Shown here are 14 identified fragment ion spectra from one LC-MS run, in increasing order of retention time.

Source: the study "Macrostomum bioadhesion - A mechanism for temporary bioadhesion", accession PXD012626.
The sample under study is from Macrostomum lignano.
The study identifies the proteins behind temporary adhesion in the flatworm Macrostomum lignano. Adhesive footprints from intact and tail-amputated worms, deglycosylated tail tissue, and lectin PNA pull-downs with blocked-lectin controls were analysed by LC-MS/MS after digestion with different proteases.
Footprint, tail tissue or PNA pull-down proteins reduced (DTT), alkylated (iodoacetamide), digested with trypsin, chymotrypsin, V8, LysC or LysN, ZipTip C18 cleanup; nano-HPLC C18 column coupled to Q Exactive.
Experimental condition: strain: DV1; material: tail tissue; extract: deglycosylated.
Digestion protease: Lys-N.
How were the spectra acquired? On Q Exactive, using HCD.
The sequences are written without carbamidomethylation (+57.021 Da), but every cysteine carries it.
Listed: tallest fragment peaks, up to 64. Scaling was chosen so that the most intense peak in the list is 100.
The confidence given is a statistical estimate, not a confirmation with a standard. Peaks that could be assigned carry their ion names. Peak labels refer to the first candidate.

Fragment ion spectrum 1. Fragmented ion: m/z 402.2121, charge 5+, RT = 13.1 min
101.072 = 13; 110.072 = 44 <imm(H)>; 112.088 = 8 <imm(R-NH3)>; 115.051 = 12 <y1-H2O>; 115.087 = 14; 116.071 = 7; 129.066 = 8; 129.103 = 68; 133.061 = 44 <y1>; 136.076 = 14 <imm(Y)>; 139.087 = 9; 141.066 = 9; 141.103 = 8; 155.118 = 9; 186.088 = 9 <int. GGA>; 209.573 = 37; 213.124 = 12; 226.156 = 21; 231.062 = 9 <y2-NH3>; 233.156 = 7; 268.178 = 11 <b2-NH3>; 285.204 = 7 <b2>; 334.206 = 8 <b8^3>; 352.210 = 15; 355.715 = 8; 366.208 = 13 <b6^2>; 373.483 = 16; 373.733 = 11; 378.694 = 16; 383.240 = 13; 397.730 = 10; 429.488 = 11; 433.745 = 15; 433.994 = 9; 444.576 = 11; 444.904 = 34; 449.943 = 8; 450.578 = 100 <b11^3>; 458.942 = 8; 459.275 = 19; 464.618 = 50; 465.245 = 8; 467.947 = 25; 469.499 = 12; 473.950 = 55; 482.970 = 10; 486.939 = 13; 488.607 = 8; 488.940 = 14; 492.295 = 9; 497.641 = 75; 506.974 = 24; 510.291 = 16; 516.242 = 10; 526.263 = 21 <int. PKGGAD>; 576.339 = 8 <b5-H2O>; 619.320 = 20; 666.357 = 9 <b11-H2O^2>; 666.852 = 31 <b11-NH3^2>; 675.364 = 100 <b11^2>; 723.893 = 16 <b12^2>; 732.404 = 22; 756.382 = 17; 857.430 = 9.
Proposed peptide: KRHATHIRAYDPKGGADN - 90%
Bond coverage: 6 of 17
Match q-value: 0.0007

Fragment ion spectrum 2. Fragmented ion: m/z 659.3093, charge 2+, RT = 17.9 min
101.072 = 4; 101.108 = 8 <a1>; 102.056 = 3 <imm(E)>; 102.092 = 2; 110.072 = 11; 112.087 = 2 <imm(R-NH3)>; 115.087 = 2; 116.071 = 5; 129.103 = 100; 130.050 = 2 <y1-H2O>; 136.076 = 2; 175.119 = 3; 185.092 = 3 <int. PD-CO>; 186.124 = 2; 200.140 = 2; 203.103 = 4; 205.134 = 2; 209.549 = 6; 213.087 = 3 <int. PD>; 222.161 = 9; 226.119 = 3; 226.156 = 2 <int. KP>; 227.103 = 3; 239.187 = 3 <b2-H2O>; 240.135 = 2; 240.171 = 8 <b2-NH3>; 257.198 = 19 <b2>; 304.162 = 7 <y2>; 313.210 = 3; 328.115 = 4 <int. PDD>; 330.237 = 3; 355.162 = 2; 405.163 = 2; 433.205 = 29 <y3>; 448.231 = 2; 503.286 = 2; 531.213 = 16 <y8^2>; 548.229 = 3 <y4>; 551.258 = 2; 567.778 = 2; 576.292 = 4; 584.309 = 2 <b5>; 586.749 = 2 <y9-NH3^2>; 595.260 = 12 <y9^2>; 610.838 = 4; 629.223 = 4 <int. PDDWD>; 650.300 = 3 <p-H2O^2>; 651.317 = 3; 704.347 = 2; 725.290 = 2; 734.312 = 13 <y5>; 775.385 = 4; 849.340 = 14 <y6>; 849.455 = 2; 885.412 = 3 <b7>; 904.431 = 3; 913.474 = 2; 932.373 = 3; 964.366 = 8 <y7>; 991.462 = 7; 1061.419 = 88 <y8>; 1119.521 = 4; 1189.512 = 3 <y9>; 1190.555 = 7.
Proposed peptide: KKPDDWDERE - 99%
Bond coverage: 8 of 9
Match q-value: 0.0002
Apparently also in the isolation window: KAQSEAQQWRS, 2+, precursor 659.83. Ions: b2 200.14, y3 448.23, y4 576.29, y5 704.35, y6 775.39, y7 904.43, y8 991.46, y9 1119.52, y10 1190.56

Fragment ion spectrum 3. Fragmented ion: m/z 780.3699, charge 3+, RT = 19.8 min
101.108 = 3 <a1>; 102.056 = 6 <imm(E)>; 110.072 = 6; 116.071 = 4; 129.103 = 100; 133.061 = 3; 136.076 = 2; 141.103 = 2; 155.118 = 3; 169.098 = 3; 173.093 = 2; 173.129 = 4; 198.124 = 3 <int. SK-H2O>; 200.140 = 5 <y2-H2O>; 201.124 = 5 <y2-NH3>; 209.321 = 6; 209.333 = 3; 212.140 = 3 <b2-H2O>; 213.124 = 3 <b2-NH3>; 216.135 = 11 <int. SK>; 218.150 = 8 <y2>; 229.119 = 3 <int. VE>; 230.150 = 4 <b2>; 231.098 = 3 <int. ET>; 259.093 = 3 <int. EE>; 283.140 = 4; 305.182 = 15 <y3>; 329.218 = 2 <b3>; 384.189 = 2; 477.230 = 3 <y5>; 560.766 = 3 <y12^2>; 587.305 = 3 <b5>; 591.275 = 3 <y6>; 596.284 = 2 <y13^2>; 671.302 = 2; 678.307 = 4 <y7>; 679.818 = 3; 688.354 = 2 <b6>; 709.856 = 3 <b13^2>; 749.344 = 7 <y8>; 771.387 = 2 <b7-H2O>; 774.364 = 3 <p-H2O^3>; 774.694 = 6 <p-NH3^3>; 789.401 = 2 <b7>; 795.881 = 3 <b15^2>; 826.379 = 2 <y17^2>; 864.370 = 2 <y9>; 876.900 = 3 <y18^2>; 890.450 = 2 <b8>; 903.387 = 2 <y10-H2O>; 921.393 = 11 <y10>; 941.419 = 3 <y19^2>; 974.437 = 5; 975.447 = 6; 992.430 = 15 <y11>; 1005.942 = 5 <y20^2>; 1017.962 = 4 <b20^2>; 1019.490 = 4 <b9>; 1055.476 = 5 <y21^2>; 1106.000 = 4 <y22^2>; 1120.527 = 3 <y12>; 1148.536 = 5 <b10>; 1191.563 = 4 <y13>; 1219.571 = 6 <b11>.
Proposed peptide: KTVEETTTEEAKAGDASNGDSKA - 99%
Bond coverage: 20 of 22
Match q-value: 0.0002

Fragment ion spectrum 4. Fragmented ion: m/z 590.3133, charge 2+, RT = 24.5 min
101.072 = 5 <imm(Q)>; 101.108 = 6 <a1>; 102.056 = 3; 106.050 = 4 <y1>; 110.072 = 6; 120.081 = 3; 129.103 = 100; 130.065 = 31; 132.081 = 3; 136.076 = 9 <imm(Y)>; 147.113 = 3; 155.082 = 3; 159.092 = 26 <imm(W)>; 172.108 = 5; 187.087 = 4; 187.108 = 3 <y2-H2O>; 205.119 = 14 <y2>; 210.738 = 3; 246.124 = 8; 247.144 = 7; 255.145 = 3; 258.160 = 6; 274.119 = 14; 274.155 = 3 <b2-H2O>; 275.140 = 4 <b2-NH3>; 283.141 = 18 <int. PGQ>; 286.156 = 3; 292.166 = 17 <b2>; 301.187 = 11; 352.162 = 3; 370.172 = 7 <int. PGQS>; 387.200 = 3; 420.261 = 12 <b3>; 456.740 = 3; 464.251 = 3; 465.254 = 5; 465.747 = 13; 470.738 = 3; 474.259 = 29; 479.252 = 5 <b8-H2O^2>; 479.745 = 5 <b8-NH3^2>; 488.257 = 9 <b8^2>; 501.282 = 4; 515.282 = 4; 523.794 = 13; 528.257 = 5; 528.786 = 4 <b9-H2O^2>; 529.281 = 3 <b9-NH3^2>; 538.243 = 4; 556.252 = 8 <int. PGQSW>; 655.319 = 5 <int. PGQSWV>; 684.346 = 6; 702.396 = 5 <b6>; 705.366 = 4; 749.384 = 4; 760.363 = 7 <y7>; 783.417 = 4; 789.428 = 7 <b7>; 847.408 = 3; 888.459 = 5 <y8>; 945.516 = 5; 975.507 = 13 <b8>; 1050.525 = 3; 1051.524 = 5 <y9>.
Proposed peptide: KYKPGQSWVS - 99%
Bond coverage: 7 of 9
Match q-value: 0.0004
Apparently also in the isolation window: KFRASDSKVGIDYPGK, 3+, precursor 589.99. Ions: y1 147.11, y3 301.19, y4 464.25, b6 705.37, y7 749.38

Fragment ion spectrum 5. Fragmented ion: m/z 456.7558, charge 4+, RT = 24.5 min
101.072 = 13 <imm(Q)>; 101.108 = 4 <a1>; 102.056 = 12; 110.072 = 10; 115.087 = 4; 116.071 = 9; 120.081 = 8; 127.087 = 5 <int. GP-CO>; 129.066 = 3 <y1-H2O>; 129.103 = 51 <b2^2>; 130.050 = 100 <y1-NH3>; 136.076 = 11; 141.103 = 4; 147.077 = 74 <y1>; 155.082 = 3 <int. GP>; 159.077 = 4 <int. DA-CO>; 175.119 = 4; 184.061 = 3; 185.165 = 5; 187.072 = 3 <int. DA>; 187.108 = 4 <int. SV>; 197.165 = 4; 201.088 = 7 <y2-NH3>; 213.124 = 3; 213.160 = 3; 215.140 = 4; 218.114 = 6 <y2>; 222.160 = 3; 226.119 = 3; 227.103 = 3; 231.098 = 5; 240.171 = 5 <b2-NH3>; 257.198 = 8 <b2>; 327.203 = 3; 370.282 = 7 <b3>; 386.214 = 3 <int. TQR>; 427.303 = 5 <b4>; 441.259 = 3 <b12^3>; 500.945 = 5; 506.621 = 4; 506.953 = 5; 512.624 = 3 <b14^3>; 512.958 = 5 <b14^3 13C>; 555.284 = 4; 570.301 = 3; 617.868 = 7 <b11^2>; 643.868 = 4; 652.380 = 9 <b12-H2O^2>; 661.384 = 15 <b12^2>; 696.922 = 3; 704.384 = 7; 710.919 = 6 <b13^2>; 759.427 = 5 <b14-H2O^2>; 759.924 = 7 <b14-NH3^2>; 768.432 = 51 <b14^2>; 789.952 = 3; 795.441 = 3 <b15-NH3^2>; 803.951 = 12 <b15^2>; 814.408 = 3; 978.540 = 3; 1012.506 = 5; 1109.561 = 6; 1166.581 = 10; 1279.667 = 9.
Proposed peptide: KKLGPPTQRLDSVDAAQ - 99%
Bond coverage: 9 of 16
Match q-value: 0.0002

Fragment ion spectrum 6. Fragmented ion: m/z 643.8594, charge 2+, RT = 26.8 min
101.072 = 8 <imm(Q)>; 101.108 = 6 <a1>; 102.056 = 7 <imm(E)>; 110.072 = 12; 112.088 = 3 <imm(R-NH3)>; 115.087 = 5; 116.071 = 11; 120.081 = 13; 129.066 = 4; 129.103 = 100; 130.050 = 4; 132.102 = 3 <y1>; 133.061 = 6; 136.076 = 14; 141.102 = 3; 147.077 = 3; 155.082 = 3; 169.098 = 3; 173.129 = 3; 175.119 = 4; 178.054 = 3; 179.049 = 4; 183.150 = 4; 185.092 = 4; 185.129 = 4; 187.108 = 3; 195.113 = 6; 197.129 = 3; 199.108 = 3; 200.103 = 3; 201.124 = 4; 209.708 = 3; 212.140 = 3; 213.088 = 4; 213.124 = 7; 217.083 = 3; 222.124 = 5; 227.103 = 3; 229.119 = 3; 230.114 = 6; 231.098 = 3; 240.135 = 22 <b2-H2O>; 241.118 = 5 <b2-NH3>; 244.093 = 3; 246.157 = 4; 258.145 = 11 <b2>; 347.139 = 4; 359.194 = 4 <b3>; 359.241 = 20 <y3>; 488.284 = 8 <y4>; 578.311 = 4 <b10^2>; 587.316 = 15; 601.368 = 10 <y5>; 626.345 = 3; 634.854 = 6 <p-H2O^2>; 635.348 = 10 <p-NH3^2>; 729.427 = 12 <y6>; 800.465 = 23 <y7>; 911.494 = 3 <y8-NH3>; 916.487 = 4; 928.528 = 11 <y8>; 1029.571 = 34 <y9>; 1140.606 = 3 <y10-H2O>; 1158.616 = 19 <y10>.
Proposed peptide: KETQAQLEARL - 99%
Bond coverage: 9 of 10
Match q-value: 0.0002

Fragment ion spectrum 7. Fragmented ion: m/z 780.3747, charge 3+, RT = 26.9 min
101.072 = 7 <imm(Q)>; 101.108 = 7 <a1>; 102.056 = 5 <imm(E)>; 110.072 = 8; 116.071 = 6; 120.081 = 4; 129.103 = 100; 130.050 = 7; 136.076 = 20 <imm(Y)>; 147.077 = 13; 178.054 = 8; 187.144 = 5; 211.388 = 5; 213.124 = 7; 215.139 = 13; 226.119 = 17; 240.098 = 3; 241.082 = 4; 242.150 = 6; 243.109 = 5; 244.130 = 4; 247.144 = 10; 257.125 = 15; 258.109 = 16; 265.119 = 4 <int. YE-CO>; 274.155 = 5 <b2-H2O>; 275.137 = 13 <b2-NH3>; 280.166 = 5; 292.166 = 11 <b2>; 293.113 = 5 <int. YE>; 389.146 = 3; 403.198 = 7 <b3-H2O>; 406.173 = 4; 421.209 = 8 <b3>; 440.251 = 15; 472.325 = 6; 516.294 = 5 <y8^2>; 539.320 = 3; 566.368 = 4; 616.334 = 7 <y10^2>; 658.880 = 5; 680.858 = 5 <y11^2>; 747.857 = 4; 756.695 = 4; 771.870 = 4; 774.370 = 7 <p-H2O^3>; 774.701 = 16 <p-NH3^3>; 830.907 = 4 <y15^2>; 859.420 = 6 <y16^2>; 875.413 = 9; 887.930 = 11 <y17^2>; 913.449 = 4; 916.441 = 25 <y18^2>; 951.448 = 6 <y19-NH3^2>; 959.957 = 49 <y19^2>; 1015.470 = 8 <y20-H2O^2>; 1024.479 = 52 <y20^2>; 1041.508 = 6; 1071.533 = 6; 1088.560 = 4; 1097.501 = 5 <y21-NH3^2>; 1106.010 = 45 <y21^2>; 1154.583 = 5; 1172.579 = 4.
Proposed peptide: KYESGGGGGGEEAEEIKRRMQA - 90%
Bond coverage: 10 of 21
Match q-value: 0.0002

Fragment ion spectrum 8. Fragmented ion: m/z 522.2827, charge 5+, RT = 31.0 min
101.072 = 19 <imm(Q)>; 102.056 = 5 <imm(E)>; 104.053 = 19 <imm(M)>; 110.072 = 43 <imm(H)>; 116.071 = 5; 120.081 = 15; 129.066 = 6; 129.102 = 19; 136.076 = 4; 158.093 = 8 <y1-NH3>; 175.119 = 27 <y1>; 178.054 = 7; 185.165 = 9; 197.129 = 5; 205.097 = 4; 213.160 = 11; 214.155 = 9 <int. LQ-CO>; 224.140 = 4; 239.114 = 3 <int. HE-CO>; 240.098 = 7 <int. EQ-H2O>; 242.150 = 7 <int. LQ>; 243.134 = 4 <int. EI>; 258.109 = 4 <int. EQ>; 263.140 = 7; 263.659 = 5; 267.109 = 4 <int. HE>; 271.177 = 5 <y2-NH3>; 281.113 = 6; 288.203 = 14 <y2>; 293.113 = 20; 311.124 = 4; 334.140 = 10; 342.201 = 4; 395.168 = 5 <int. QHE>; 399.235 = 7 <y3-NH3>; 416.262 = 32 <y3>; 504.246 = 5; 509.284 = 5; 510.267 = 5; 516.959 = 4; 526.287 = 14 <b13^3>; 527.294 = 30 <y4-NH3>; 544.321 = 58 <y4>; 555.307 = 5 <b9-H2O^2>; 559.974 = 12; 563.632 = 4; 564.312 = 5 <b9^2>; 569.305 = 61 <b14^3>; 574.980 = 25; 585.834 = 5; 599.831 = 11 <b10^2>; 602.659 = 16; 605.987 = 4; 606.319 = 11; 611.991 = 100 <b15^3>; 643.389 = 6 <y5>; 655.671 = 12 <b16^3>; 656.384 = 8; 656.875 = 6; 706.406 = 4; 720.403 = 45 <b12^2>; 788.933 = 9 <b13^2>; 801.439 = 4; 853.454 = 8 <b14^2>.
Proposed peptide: KLRREIEDSALQHEQMVQQLR - 99%
Bond coverage: 11 of 20
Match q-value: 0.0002

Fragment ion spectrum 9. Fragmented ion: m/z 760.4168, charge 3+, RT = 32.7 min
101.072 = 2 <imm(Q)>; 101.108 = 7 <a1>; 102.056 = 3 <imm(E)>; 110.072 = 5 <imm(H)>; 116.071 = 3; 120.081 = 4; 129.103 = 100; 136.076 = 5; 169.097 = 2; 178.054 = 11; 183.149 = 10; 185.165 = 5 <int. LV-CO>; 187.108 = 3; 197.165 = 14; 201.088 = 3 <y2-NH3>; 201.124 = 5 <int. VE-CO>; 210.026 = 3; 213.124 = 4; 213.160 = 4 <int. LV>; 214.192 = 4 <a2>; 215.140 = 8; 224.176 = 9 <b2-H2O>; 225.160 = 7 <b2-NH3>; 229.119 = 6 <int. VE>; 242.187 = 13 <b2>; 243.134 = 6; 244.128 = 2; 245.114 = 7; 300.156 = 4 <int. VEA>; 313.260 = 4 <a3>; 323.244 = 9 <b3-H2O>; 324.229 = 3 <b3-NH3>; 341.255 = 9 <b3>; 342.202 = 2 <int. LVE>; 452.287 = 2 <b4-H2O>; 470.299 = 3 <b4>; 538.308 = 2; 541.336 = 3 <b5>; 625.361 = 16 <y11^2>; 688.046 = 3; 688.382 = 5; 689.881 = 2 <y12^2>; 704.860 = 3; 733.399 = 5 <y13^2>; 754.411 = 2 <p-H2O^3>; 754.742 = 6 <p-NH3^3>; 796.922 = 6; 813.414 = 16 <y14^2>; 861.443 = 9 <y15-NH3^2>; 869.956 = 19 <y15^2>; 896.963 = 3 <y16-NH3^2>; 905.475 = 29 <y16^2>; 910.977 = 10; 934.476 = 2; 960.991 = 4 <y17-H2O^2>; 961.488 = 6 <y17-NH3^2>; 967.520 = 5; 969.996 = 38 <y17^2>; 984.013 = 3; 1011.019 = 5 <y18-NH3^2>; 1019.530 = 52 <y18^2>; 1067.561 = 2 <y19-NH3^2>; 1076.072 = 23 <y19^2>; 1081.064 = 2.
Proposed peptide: KLVEALCSEHGVRLVRVDQA - 99%
Bond coverage: 9 of 19
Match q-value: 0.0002

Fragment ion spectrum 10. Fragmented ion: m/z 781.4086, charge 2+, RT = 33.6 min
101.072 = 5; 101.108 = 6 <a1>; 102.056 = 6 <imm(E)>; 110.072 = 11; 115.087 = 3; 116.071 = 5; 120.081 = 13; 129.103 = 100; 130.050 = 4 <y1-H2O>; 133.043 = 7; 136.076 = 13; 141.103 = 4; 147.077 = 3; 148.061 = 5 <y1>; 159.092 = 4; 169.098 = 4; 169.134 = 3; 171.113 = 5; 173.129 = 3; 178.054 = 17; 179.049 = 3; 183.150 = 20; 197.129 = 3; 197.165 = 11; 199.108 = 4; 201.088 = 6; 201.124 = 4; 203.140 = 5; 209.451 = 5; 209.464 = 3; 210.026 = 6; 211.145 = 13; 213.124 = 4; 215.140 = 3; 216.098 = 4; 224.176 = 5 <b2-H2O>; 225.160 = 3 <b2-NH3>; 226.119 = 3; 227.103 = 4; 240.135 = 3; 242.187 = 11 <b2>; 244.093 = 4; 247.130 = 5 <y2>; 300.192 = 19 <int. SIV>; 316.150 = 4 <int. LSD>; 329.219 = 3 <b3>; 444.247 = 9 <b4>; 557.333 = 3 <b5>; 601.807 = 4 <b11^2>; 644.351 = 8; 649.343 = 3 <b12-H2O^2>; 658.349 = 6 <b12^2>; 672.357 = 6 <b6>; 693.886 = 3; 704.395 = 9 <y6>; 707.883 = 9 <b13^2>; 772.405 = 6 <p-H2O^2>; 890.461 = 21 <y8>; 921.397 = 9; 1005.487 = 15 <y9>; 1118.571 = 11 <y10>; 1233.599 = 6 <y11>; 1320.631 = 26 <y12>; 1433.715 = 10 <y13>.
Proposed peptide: KLSDLDGETRSIVE - 99%
Bond coverage: 10 of 13
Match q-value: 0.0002

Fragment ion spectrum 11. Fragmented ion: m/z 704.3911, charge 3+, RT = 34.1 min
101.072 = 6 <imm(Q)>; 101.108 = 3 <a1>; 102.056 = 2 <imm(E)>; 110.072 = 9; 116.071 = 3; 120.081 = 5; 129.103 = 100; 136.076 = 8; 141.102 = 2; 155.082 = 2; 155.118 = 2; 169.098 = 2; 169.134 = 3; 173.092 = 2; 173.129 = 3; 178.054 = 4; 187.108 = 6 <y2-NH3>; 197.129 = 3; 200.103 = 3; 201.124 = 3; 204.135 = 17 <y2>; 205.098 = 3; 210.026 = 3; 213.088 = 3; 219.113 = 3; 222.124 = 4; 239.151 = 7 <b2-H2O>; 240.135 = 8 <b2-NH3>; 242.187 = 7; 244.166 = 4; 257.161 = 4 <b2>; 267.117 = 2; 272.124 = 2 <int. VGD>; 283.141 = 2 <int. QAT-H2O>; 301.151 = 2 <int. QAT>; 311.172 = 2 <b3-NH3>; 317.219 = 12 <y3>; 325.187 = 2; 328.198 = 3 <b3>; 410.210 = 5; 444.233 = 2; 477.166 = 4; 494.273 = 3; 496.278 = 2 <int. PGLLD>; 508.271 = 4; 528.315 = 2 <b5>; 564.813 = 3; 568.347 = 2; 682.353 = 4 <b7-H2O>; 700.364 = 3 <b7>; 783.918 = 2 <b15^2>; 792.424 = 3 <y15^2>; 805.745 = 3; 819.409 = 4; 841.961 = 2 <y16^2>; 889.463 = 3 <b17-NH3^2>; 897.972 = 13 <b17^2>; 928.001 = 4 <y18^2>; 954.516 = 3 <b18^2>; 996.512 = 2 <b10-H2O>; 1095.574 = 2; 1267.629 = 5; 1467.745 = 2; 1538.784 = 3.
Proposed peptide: KQATVGDVNTERPGLLDLKG - 90%
Bond coverage: 8 of 19
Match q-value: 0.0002

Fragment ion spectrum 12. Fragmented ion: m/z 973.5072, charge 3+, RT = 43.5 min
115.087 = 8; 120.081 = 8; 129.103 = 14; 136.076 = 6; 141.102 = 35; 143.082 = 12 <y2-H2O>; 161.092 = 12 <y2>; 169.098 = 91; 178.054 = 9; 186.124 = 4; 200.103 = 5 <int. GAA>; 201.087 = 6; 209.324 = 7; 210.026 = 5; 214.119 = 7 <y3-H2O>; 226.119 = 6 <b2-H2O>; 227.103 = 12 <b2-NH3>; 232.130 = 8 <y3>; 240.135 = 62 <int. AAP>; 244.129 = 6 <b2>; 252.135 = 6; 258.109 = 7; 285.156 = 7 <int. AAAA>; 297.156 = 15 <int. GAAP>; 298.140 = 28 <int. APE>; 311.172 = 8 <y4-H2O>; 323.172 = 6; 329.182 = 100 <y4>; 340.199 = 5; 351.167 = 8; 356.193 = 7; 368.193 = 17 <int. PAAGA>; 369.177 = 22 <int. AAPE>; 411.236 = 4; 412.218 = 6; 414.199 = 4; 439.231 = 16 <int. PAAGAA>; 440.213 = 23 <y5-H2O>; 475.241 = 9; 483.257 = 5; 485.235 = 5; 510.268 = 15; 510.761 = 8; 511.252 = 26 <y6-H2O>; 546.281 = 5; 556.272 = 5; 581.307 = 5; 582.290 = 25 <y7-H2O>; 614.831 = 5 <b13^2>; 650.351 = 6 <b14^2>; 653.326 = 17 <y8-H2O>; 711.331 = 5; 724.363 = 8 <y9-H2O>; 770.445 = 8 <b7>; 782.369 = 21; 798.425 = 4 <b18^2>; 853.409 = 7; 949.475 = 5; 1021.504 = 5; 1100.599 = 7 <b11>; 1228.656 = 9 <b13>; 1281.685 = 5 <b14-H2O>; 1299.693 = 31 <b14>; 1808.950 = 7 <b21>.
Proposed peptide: KDLLSNVGSSVGAAPAAGAAAPEAAAAAAEPAAA - 90%
Bond coverage: 10 of 33
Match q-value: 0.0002

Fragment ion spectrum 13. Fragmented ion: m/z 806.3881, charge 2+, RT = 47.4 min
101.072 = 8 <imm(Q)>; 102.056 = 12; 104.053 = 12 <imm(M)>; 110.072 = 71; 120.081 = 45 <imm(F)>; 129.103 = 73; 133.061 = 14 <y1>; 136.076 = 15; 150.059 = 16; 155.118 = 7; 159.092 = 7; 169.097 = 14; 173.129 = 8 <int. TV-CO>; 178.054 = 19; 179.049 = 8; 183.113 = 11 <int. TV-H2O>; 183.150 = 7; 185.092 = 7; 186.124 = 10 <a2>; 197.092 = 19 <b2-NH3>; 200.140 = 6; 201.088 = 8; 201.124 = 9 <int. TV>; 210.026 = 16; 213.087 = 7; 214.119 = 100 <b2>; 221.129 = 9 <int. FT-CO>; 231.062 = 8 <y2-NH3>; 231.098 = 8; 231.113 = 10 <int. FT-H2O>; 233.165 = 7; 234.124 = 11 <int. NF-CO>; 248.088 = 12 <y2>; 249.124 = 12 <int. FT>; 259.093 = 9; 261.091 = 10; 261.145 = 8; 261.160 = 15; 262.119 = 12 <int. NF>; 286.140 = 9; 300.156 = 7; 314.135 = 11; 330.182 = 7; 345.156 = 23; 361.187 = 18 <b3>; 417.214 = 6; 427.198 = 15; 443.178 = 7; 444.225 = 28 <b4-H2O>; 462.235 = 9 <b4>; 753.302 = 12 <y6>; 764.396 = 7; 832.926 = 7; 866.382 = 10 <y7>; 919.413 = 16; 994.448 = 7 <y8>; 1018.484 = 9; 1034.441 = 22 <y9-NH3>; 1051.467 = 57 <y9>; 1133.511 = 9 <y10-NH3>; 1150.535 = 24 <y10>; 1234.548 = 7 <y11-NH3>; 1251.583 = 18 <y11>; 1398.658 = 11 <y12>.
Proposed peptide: VNFTVGQIRSMMDN - 99%
Bond coverage: 9 of 13
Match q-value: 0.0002

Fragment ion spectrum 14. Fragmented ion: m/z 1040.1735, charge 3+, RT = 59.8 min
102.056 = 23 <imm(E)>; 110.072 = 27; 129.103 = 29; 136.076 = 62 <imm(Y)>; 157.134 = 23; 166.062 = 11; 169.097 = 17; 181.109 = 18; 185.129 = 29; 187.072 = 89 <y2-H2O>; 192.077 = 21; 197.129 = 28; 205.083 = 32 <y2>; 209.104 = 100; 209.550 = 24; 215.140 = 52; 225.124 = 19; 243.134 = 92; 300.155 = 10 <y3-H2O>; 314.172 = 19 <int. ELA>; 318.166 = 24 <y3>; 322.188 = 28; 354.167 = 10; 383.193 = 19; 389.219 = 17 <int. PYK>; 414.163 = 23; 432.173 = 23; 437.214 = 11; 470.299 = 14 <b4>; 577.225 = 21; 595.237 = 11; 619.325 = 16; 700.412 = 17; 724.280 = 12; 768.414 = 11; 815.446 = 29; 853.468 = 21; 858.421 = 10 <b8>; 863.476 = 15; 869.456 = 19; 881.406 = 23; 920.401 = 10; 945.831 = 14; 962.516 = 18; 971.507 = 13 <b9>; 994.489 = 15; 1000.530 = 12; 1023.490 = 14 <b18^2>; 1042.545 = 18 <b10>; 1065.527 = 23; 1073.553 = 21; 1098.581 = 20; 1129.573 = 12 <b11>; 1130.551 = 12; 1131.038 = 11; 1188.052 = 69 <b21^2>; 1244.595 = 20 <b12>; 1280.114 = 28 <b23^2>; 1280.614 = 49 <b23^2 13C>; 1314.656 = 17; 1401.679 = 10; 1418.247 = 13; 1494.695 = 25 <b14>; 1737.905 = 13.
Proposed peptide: KDLISGDELASDSYPYKYVDDIAIEIEG - 90%
Bond coverage: 12 of 27
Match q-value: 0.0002